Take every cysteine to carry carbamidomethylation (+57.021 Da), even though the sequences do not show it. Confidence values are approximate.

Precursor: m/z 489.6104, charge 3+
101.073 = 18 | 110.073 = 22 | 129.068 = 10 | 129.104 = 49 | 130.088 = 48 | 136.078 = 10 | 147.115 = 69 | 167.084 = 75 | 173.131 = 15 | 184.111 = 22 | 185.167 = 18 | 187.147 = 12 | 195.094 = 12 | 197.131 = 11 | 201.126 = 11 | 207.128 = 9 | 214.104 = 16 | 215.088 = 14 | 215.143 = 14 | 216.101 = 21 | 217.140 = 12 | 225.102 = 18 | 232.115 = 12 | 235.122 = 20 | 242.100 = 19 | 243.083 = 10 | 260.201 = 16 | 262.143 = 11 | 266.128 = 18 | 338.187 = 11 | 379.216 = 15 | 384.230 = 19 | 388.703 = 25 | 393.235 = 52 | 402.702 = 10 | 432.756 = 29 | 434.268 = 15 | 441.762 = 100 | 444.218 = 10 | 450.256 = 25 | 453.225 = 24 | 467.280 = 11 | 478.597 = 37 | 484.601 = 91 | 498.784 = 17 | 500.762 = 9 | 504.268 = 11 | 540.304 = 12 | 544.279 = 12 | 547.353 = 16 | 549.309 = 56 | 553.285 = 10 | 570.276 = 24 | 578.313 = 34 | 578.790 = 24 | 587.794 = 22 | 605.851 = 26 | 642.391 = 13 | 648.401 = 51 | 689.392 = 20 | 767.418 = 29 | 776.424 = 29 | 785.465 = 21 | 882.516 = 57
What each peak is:
y1 +K: 147.115
y6: 689.392
y7 +S: 776.424
b3 +GHA: 266.128
b4 +I: 379.216
b5 +A: 450.256
b6 +Q: 578.313
b10 2+: 504.268
y1-H2O: 129.104
y1-NH3: 130.088
y2-NH3: 201.126
immonium Q: 101.073
immonium H: 110.073
Assignment: GHAIAQLSTQEIAK
ID confidence: near certain, 99%
Competing matches: none
Theoretical neutral mass: 1465.7889 Da
Matched intensity: 23%
Cleavages seen: 8 of 13
Neutral mass: 1465.809 Da
Probably co-isolated: QMITNPHTISSIK/3 at m/z 490.61, with y2 260.201, y4 434.268, y5 547.353, y6 648.401, y7 785.465, y8 882.516

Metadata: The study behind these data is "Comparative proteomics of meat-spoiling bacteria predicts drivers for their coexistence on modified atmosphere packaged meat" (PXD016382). Sample conditions: material: bacterial cells; medium: meat simulation medium; time: exponential growth phase. Proteins were proteolysed with trypsin. Acquisition details: instrument Q Exactive HF-X, fragmentation HCD.